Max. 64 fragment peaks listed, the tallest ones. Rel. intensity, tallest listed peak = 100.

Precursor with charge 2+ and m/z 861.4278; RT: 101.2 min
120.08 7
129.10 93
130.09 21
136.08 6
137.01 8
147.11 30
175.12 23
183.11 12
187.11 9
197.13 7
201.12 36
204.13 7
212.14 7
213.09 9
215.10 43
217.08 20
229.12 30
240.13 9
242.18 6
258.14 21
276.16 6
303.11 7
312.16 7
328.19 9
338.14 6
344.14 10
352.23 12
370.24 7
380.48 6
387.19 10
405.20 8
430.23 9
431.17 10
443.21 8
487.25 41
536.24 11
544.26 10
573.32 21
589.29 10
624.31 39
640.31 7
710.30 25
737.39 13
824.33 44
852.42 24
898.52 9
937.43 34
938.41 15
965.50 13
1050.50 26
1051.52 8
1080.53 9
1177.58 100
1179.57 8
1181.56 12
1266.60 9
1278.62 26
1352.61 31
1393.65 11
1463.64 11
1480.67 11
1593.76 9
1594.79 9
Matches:
  KLQGNMLLNSSMEEK: 0.99
Calculated mass: 1720.8488 Da
Error: -4.5 ppm
Matched intensity: 38%
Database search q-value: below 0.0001
Order taken from the database: G4-N5
Peaks accounted for:
147.11,y1 +K
276.16,y2 +E
405.20,y3 +E
536.24,y4 +M
710.30,y6 +SS
937.43,y8 +LN
1050.50,y9 +L
1181.56,y10 +M
1352.61,y12 +GN
1480.67,y13 +Q
1593.76,y14 +L
242.18,b2 +KL
370.24,b3 +Q
898.52,b8
129.10,y1-18
130.09,y1-17
258.14,y2-18
387.19,y3-18
1463.64,y13-17
352.23,b3-18
852.42,precursor-18^2
303.11,GNM internal

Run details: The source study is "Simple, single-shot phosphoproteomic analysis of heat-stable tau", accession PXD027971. The study's record names Macaca mulatta and Rattus norvegicus. The proteins underwent trypsin digestion. The mass spectrometer was Q Exactive.